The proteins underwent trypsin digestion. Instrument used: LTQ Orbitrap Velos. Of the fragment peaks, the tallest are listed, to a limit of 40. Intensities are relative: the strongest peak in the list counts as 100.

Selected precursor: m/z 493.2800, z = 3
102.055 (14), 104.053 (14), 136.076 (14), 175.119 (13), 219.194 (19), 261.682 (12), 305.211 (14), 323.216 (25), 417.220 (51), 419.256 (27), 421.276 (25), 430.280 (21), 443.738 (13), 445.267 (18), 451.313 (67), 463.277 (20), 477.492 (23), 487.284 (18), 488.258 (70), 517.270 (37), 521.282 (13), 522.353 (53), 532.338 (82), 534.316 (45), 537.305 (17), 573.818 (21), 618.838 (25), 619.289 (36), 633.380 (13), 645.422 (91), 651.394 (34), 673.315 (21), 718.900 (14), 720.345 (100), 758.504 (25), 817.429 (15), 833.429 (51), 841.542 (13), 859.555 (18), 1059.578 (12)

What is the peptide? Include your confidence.
(itraq8)-NLLITMAGNAR, 0.90

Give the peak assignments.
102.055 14 ?
104.053 14 immonium M
136.076 14 ?
175.119 13 y1
219.194 19 ?
261.682 12 ?
305.211 14 cleaved tag
323.216 25 ?
417.220 51 y4
419.256 27 b1
421.276 25 ?
430.280 21 ?
443.738 13 ?
445.267 18 ?
451.313 67 ?
463.277 20 ?
477.492 23 ?
487.284 18 precursor-H2O 3+
488.258 70 y5
517.270 37 ?
521.282 13 ?
522.353 53 ?
532.338 82 b2
534.316 45 ?
537.305 17 ?
573.818 21 ?
618.838 25 ?
619.289 36 ?
633.380 13 ?
645.422 91 b3
651.394 34 ?
673.315 21 ?
718.900 14 ?
720.345 100 y7
758.504 25 b4
817.429 15 ?
833.429 51 y8
841.542 13 b5-H2O
859.555 18 b5
1059.578 12 ?

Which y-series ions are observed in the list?
y1, y4, y5, y7 and y8.

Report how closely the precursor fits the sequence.
The expected m/z is 493.2869, making the error -14.0 ppm.

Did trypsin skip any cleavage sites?
None were missed.

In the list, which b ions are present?
b1, b2, b3, b4 and b5.